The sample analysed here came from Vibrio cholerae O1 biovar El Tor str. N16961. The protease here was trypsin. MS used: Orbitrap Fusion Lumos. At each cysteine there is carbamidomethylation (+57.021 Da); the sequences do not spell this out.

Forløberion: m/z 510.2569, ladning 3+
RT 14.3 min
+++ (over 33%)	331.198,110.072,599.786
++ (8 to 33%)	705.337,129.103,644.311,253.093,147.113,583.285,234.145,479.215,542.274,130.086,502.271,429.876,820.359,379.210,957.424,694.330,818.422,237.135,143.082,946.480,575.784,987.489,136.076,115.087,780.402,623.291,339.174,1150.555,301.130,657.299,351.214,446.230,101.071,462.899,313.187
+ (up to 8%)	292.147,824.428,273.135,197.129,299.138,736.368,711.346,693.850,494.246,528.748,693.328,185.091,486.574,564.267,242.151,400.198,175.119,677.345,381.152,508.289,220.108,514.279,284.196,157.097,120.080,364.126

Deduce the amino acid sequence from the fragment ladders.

Precursor m/z = 510.2569, charge = 3+, neutral mass = 1527.749 Da.

From a start of water plus a proton (19.018), the y ions read from the C-terminal end:
y1 147.113: +128.095 = K
y2 234.145: +87.032 = S
y3 331.198: +97.053 = P
y4 446.230: +115.032 = D
y5 583.285: +137.055 = H
y6 711.346: +128.061 = Q
y7 824.428: +113.082 = L/I
y8 987.489: +163.061 = Y
y9 1150.555: +163.066 = Y
Final y -> MH+: 378.20 = a gap, not read here

Starting from a proton (1.007), the b series reads from the N-terminus:
b2 143.082: +142.075 = tentatively A + A
b3 242.151: +99.069 = V
b4 379.210: +137.059 = H
b5 542.274: +163.064 = Y
b6 705.337: +163.063 = Y
b7 818.422: +113.085 = L/I
b8 946.480: +128.058 = Q

Together the steps give [142.075 Da]VHYYLQHDPSK, with each open stretch written as its mass. Leu and Ile weigh the same, so both are written L.

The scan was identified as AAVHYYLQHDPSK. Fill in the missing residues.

142.075 Da is AA, whose residues add up to 142.074.
The whole peptide comes to 1527.747 Da, against 1527.749 measured.

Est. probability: 99%
Marked peaks:
- 101.071: imm(Q)
- 110.072: imm(H)
- 115.087: a2
- 129.103: y1-H2O
- 130.086: y1-NH3
- 136.076: imm(Y)
- 143.082: b2
- 147.113: y1
- 157.097: y3-H2O^2+
- 185.091: internal PS
- 234.145: y2
- 237.135: internal VH
- 242.151: b3
- 253.093: internal HD
- 273.135: internal HY-CO
- 292.147: y5^2+
- 301.130: internal HY
- 313.187: y3-H2O
- 331.198: y3
- 351.214: a4
- 379.210: b4
- 381.152: internal QHD
- 400.198: internal VHY
- 429.876: y10^3+
- 446.230: y4
- 462.899: y11^3+
- 494.246: y8^2+
- 514.279: a5
- 542.274: b5
- 575.784: y9^2+
- 583.285: y5
- 599.786: b10^2+
- 644.311: y10^2+
- 677.345: a6
- 693.328: y6-H2O
- 693.850: y11^2+
- 705.337: b6
- 711.346: y6
- 818.422: b7
- 824.428: y7
- 946.480: b8
- 987.489: y8
- 1150.555: y9